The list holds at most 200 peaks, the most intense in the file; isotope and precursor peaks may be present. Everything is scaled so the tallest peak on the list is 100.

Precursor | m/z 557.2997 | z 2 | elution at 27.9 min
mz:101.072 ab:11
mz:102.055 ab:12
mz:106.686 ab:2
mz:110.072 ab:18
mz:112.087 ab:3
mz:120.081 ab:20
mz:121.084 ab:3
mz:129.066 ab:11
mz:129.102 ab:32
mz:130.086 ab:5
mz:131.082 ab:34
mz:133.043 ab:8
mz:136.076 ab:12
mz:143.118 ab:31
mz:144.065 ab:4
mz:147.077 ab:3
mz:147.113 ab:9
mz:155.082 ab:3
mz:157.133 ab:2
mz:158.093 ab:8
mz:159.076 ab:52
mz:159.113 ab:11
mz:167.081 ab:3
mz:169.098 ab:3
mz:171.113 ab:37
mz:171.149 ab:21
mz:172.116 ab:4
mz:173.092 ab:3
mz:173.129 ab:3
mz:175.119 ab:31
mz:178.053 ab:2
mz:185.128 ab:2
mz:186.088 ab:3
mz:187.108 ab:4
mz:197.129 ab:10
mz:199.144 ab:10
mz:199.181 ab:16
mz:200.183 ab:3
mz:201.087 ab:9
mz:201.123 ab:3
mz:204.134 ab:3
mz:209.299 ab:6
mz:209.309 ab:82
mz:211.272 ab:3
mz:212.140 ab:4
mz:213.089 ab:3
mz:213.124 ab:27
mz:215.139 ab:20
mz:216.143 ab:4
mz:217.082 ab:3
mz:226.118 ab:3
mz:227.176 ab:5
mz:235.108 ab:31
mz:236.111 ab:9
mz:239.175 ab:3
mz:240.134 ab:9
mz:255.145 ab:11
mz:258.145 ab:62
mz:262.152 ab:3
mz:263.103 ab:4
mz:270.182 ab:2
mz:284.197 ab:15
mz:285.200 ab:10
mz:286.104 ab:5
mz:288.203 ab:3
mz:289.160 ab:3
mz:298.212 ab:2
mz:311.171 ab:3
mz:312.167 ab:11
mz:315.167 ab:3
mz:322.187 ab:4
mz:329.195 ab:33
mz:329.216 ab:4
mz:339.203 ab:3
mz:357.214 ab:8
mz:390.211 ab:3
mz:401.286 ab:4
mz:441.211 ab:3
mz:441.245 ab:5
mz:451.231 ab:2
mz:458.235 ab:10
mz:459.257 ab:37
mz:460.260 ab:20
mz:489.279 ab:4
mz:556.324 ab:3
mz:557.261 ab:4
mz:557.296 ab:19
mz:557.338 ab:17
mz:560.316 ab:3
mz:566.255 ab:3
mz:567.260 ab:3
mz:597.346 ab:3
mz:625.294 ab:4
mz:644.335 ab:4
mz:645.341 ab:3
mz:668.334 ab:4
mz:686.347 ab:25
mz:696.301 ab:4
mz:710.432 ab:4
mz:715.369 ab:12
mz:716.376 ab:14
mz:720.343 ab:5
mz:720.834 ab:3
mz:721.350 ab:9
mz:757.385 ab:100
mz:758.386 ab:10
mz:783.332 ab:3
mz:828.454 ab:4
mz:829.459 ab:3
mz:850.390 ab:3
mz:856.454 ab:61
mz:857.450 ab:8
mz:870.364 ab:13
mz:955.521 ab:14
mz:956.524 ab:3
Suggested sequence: SAVVAEVEGPR
Probability: 0.99
Not ruled out: none found
Calculated monoisotopic mass: 1112.5826 Da; Precursor mass error: +2.0 ppm; Matched intensity: 41%; Precursor neutral mass: 1112.585 Da; Residues whose order the peaks leave open: S1-A2, E6-V7, G9-P10
Ion assignments: [(102.055, "immonium E"), (112.087, "immonium R-NH3"), (131.082, "a2"), (158.093, "y1-NH3"), (159.076, "b2"), (175.119, "y1"), (240.134, "b3-H2O"), (255.145, "y2-NH3"), (258.145, "b3"), (270.182, "int AVV"), (312.167, "y3-NH3"), (329.195, "y3"), (329.216, "a4"), (339.203, "b4-H2O"), (357.214, "b4"), (441.211, "y4-NH3"), (458.235, "y4"), (557.296, "prec++"), (668.334, "y6-H2O"), (686.347, "y6"), (757.385, "y7"), (758.386, "y7 iso1"), (856.454, "y8"), (857.450, "y8 iso1"), (955.521, "y9"), (956.524, "y9 iso1")]

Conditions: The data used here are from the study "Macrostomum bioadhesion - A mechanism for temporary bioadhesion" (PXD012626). Species sampled: Macrostomum lignano. Recorded for this sample: strain: DV1; material: tail tissue; extract: deglycosylated. For digestion, trypsin was used. Acquired on Q Exactive with HCD.